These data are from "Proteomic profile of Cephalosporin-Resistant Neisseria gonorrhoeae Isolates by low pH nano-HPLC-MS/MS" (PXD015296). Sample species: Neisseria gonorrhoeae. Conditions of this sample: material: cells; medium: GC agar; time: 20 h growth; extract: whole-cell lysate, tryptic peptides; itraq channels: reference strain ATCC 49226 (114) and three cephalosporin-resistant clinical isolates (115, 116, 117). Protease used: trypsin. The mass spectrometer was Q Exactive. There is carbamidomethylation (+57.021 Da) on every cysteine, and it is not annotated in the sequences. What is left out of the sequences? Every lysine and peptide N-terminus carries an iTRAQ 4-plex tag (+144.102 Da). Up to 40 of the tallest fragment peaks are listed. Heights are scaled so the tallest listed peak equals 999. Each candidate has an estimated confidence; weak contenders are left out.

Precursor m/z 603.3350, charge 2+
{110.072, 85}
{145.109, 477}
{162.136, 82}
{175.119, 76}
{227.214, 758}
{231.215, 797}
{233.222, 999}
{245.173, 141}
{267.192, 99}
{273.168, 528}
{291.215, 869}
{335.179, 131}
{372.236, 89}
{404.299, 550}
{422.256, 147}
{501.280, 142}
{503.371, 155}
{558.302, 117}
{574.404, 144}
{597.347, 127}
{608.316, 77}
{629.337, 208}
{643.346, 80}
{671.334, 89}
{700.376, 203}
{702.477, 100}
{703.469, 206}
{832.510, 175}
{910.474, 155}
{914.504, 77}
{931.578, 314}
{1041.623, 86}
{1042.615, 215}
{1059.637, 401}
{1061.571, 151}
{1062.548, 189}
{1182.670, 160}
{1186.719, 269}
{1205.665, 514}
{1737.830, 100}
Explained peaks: 291.215 -> y1 +K, 422.256 -> y2 +M, 914.504 -> y8, 671.334 -> b6, 643.346 -> a6, 1205.665 -> precursor, 110.072 -> Imm-H, 145.109 -> tag ion
Matches:
1. FGAGGHLMK (confidence 0.90)
Mass error: -6.3 ppm
Cleavages seen: 4 of 8
Protein's organism: Neisseria gonorrhoeae
Neutral mass: 1204.655 Da
Probable co-eluting peptide: QVEGAAVLK/2 at m/z 601.87, with 372.236 -> b2, 404.299 -> y2, 501.280 -> b3, 503.371 -> y3, 558.302 -> b4, 574.404 -> y4, 629.337 -> b5, 700.376 -> b6